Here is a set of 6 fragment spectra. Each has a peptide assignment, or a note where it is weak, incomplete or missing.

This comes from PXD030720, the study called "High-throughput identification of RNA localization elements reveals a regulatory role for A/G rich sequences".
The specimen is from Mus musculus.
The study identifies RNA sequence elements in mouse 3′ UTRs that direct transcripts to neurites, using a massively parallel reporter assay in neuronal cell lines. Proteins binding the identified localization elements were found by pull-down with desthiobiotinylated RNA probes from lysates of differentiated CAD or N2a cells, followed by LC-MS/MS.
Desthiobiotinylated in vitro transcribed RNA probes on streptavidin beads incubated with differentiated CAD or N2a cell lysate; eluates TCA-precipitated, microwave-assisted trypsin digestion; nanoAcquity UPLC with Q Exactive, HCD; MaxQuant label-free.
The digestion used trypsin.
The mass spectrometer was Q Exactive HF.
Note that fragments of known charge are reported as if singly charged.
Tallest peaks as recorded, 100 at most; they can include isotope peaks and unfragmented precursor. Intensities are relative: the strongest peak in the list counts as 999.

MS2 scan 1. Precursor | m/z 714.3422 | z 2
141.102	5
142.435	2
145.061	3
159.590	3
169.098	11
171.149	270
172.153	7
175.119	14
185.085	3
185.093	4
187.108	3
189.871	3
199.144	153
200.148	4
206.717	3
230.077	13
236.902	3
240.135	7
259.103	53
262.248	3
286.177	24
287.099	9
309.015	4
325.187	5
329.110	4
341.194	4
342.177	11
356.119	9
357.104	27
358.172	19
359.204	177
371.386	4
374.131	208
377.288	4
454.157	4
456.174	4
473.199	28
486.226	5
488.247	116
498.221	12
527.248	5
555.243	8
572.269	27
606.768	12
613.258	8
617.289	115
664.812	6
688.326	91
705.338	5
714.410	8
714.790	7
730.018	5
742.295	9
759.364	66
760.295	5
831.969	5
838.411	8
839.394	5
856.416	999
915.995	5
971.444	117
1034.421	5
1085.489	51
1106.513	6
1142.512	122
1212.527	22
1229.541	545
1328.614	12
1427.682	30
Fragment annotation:
ion	m/z
internal PA-CO	141.102
internal SG	145.061
internal PA	169.098
a2	171.149
a2 isotope	172.153
y1	175.119
internal PS	185.093
internal VS	187.108
b2	199.144
b2 isotope	200.148
internal ND	230.077
internal PAA	240.135
internal SGN	259.103
b3	286.177
internal GND	287.099
b4-H2O	325.187
y3-H2O	341.194
y3-NH3	342.177
internal VSGN	358.172
y3	359.204
internal SGND	374.131
y9++	486.226
y4	488.247
internal PAAEE	498.221
b6-NH3	555.243
b6	572.269
y5	617.289
y13++	664.812
y6	688.326
p-H2O++	705.338
y7	759.364
y8-H2O	838.411
y8-NH3	839.394
y8	856.416
y9	971.444
y10	1085.489
y11	1142.512
y12	1229.541
y13	1328.614
p	1427.682
ID: VVSGNDPAAEEPSR (very high)
Mods: none
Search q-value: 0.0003
Organism: Mus musculus
Neutral mass: 1426.670 Da
Cleavage: one end was not made by the enzyme

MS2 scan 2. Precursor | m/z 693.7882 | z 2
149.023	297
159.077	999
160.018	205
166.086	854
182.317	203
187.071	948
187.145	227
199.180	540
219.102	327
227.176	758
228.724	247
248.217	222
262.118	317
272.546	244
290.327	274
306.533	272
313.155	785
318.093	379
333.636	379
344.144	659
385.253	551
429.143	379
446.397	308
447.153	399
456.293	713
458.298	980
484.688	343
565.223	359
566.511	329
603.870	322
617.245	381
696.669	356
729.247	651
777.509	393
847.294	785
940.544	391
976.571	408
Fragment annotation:
ion	m/z
a2	159.077
y1	166.086
b2	187.071
y2	313.155
internal SDD	318.093
internal DDL	344.144
b6	617.245
b8	847.294
ID: DASDDLDDLNFF (high)
Mods: none
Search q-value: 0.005
Organism: Mus musculus
Neutral mass: 1385.562 Da
Cleavage: one end was not made by the enzyme

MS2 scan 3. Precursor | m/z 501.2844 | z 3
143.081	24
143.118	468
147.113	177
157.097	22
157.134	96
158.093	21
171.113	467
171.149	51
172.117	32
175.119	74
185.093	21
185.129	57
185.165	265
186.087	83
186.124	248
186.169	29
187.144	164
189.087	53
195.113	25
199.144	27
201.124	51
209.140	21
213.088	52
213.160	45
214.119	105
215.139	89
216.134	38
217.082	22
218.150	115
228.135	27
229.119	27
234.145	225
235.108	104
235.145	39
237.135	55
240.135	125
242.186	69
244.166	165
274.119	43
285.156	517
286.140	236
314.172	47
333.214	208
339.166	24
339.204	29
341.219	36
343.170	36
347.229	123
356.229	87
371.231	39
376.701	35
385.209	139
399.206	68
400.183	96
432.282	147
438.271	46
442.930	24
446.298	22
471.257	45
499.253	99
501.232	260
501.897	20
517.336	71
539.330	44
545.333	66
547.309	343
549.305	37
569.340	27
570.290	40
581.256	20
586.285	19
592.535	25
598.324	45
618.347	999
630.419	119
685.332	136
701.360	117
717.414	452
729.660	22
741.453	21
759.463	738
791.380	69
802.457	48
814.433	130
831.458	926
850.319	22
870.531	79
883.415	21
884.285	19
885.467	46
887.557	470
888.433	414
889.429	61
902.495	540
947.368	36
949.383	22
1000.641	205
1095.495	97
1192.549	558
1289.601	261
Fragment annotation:
ion	m/z
y1	147.113
y2-H2O	216.134
y2	234.145
internal VAN	285.156
internal VAD	286.140
internal DVV	314.172
y3	333.214
b3	343.170
internal VADV	385.209
internal NVAD	400.183
y4	432.282
y5	547.309
y6	618.347
y7	717.414
y8-NH3	814.433
y8	831.458
y9-NH3	885.467
y9	902.495
ID: REGRVANVADVVSK as its M+2 isotope (very high)
Mods: none
Organism: Mus musculus
Neutral mass: 1500.831 Da (M+2 peak)

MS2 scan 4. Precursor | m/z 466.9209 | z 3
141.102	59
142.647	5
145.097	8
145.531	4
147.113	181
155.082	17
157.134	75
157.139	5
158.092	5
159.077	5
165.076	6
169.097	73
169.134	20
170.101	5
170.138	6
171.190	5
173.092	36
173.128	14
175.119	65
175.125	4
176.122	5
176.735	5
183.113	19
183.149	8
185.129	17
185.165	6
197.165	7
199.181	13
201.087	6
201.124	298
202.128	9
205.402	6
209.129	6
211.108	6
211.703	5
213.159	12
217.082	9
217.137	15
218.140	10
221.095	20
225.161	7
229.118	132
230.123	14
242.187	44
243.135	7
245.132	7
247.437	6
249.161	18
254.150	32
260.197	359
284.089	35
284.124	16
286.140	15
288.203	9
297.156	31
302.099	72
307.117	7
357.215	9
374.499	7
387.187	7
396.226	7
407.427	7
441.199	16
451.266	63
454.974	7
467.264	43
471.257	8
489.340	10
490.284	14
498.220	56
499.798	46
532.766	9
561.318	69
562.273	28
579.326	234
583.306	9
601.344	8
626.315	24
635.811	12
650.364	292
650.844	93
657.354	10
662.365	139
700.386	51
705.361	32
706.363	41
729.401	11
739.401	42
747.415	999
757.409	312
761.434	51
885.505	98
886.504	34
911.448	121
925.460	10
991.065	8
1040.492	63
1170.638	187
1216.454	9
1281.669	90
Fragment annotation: nothing assigned
ID: not identified
Neutral mass: 1397.741 Da

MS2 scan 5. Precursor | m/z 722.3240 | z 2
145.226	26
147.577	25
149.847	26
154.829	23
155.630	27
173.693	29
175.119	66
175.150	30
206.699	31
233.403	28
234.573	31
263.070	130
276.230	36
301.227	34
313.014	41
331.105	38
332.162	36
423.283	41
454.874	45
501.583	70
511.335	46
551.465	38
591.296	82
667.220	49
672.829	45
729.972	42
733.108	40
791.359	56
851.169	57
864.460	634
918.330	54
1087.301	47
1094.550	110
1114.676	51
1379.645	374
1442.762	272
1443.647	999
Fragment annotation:
ion	m/z
y1	175.119
b2	263.070
internal PAY	332.162
y10++	591.296
y7	864.460
y9	1094.550
p	1443.647
ID: M[Oxidation]DSTEPAYSEK[Methyl]R (very low); M[Oxidation]DSTEPAYSE[Methyl]KR (very low)
The site of the modification is ambiguous.
Neutral mass: 1442.633 Da

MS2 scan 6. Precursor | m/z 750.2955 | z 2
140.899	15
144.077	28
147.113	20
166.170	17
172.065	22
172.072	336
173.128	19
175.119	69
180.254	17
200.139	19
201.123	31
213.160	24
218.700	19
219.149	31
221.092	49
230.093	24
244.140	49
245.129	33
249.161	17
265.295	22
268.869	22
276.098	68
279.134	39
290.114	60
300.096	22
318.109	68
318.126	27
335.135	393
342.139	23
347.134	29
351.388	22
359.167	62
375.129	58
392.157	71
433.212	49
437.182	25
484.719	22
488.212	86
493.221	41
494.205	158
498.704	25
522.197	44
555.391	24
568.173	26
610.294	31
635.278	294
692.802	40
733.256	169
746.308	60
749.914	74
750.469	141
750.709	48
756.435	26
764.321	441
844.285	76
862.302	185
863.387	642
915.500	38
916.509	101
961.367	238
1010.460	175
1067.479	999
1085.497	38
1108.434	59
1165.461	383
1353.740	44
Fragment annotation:
ion	m/z
a2	144.077
b2	172.072
y1	175.119
internal GY	221.092
y2-H3PO4	244.140
b3-NH3	318.109
b3	335.135
y3-H3PO4	359.167
b4-NH3	375.129
b4	392.157
internal GFVE	433.212
y4-H3PO4	488.212
b5-NH3	522.197
y4-H2O	568.173
y5-H3PO4	635.278
y5	733.256
y6-H3PO4	764.321
y6-H2O	844.285
y6	862.302
y7-H3PO4	863.387
y7	961.367
y8-H3PO4	1010.460
y9-H3PO4	1067.479
y8	1108.434
y9	1165.461
ID: NGYGFVEFEDS[Phospho]R (very high)
Mods: phosphorylation on S11
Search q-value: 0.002
Organism: Mus musculus
Neutral mass: 1498.576 Da